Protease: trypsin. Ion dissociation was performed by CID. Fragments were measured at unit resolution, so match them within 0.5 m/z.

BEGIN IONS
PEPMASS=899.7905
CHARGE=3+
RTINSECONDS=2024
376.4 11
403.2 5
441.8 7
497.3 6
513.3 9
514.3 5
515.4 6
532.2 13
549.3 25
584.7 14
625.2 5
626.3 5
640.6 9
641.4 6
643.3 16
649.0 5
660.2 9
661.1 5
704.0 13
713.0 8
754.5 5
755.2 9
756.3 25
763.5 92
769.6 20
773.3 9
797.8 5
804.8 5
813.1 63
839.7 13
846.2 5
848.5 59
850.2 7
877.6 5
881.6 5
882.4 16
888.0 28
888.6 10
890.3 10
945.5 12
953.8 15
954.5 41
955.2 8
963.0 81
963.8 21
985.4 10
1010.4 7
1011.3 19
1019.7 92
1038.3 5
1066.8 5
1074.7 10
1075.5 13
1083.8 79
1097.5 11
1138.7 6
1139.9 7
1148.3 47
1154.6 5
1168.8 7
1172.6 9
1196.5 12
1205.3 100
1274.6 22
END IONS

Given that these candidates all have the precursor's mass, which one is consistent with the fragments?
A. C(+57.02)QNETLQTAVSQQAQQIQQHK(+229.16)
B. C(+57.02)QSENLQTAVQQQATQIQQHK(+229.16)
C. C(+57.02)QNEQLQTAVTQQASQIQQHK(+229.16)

Option C. Ion types: b and y; matched: 13 for A, 9 for B and 26 for C.

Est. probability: 0.99
Marked peaks: 376.4 (y1) | 403.2 (b3) | 441.8 (y5²⁺) | 513.3 (y2) | 532.2 (b4) | 549.3 (y7²⁺) | 584.7 (y8²⁺) | 649.0 (y9²⁺) | 660.2 (b5) | 704.0 (y10-H2O²⁺) | 713.0 (y10²⁺) | 754.5 (y11-H2O²⁺) | 756.3 (b6-NH3 or b13-H2O²⁺) | 763.5 (y11²⁺) | 769.6 (y4) | 773.3 (b6) | 813.1 (y12²⁺) | 848.5 (y13²⁺) | 882.4 (y5) | 963.0 (y15²⁺) | 985.4 (b8-NH3) | 1019.7 (y16²⁺) | 1074.7 (y17-H2O²⁺) | 1083.8 (y17²⁺) | 1097.5 (y7) | 1148.3 (y18²⁺) | 1168.8 (y8) | 1172.6 (b10) | 1205.3 (y19²⁺)